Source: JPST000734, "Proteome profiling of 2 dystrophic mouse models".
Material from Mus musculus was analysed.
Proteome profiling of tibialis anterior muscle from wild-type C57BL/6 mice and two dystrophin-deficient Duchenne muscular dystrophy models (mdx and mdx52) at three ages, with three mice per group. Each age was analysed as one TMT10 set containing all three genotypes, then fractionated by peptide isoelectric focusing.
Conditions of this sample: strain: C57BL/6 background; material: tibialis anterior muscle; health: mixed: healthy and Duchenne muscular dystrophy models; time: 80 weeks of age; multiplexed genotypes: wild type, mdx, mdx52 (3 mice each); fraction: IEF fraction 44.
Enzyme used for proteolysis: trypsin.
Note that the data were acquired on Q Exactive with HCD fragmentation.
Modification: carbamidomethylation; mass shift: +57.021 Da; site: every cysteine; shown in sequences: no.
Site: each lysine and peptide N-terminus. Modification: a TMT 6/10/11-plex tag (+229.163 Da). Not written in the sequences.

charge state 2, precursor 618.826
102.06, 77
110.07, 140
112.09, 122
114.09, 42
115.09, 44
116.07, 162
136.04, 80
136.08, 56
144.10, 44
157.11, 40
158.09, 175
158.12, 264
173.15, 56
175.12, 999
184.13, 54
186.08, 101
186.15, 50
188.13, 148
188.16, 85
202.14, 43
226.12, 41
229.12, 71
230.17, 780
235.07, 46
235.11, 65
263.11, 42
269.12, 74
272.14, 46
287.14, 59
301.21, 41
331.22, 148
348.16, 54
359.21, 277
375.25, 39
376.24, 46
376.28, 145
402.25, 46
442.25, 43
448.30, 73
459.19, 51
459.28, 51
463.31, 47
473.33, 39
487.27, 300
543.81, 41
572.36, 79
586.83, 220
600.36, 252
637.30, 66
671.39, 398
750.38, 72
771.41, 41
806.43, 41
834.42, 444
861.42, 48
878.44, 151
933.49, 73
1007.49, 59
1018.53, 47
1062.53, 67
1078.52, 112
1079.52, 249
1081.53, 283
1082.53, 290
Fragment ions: 102.06 [imm. E], 112.09 [imm. R-NH3], 157.11 [y1-H2O], 158.09 [y1-NH3], 175.12 [y1], 230.17 [intact tag], 287.14 [y2-NH3], 331.22 [a1], 359.21 [b1], 459.28 [a3], 487.27 [b3], 586.83 [p-CH4SO 2+], 750.38 [y6], 861.42 [y8-NH3], 878.44 [y8], 933.49 [b7], 1062.53 [b8]
Top candidate: EAGM[Oxidation]SVLER
Confidence: 0.30
Observed mass: 1235.637 Da